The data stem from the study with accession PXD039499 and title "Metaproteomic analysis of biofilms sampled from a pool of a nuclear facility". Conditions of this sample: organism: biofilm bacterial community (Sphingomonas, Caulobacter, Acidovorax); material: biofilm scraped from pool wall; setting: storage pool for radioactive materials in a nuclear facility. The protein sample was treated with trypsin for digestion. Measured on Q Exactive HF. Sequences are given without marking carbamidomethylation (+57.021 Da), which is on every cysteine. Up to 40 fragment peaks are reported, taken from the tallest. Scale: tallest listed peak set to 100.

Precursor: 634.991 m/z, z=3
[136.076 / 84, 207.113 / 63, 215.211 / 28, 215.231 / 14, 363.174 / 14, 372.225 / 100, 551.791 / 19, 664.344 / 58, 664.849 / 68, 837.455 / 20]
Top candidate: YAQNVGPAHQGAVTHPGAK
Estimated confidence: 60%
Matched peaks: y4 at 372.225 | y9 at 837.455 | y11^2 +HQ at 551.791 | y14^2 +GPA at 664.344 | a2 at 207.113 | GPAH internal at 363.174 | imm Y at 136.076 | y14^2 isotope at 664.849